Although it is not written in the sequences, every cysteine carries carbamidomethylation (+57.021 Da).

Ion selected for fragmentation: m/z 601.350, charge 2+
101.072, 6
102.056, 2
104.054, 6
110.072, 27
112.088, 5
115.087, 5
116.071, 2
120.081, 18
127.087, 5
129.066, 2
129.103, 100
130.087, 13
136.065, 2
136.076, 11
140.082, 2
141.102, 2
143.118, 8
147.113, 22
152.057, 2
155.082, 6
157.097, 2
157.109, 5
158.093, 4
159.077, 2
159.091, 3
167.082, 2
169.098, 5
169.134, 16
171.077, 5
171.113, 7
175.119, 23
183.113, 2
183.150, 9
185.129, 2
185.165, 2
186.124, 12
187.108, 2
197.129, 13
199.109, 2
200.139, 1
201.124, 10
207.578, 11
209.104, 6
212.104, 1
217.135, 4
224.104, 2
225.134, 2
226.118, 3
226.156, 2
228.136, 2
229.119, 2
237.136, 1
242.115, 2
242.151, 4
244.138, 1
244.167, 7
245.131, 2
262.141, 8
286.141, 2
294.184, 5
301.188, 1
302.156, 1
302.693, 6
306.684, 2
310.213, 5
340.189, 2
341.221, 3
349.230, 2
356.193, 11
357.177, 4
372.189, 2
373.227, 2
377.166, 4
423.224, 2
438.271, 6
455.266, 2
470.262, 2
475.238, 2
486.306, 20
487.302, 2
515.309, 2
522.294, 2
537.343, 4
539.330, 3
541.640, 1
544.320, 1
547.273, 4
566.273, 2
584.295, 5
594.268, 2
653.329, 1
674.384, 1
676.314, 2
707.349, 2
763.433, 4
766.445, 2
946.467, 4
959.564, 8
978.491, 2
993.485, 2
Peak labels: 147.113 y1; 294.184 y2; 423.224 y3; 522.294 y4; 763.433 y6; 959.564 y8; 544.320 y9^2; 129.103 y1-H2O; 130.087 y1-NH3; 225.134 b3-H2O; 226.118 b3-NH3; 101.072 immonium Q; 102.056 immonium E; 120.081 immonium F
Potential peptides:
1) GGKPVIQVEFK	fairly confident
Cleavages seen: 7 of 10
From protein: Heat shock 70 kDa protein (hsps-1, Q01233)
Position in protein: 96-106
Protein's organism: Neurospora crassa
Measured neutral mass: 1200.685 Da
Order not fixed by the main ion series: P4-V5, I6-Q7

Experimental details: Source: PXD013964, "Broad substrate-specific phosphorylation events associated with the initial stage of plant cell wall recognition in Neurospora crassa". Origin (species): Neurospora crassa. Sample details: strain: FGSC 2489; genotype: wild type; medium: Vogel's salts, pre-grown on 2% sucrose; treatment: glucomannodextrins; dose: 2 mM; time: 2 minute; extract: IMAC phosphopeptide enrichment. Digested with trypsin. For these measurements the instrument was Q Exactive.